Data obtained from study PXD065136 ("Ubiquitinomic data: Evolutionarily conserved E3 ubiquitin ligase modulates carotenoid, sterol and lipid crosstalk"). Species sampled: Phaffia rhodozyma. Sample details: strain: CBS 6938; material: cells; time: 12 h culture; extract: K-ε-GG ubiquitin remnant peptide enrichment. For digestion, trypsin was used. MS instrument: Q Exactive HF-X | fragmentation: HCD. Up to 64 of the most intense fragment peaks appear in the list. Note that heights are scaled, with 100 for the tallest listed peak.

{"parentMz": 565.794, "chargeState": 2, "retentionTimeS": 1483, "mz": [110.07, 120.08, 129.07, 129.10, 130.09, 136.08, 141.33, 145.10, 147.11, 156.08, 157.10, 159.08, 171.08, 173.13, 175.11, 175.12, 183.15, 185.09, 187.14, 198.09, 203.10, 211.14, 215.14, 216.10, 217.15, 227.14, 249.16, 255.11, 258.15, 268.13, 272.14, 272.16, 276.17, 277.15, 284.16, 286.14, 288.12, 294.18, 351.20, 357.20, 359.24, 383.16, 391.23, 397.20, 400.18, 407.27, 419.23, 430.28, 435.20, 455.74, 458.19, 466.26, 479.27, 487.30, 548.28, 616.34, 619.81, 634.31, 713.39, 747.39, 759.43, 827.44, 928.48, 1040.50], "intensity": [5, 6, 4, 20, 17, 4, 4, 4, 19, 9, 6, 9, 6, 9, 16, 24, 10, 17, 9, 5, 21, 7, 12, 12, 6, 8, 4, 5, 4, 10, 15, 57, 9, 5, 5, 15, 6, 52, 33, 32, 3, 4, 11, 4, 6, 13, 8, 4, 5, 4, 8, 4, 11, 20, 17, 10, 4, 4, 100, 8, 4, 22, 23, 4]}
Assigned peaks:
  175.12 y1
  359.24 y3
  430.28 y4
  487.30 y5
  616.34 y6
  713.39 y7
  357.20 y7^2
  827.44 y8
  928.48 y9
  203.10 b2
  455.74 y9-18^2
  185.09 b2-18
  286.14 b3-18
  400.18 b4-18
  175.11 a2
Rank 1: TTTNPEGAALR
Confidence in the match: high
Molecular formula: C46H79N15O18
Calculated mass: 1129.5728 Da
Backbone bonds with an ion: 8 of 10
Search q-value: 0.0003
Source protein: DRIM (Down-regulated in metastasis)-like proteins (A0A0F7SH24)
Species: Phaffia rhodozyma